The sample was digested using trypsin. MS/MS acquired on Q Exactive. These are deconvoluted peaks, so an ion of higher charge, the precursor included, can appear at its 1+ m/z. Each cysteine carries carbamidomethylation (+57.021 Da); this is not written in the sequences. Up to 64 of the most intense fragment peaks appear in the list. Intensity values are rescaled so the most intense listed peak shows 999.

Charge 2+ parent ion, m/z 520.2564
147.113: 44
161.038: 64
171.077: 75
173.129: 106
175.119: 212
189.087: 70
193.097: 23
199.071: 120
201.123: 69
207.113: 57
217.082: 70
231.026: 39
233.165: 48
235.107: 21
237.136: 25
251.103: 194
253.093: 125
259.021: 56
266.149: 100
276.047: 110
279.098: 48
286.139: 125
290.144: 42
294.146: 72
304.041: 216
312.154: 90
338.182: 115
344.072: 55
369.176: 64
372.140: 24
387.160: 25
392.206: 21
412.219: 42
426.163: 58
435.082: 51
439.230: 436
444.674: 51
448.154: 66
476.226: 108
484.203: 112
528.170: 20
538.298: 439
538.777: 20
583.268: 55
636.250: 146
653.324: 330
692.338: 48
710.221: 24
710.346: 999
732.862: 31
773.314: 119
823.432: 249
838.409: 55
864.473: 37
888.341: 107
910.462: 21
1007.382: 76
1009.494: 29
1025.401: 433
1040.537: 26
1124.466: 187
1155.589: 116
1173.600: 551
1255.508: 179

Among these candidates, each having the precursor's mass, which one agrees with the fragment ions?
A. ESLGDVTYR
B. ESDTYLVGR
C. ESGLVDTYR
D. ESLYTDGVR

It's A: ESLGDVTYR. The number of matched b and y ions is 10 for A, 5 for B, 8 for C and 6 for D.

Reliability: high
Fragment assignments: 173.13 (SL-CO internal); 175.12 (y1+); 189.09 (a2+); 199.07 (b2-H2O+); 201.12 (SL internal); 217.08 (b2+); 286.14 (LGD internal); 312.15 (b3-H2O+); 338.18 (y2+); 369.18 (b4-H2O+); 412.22 (y7++); 439.23 (y3+); 484.20 (b5-H2O+); 538.30 (y4+); 583.27 (b6-H2O+); 653.32 (y5+); 692.34 (y6-H2O+); 710.35 (y6+); 823.43 (y7+); 910.46 (y8+)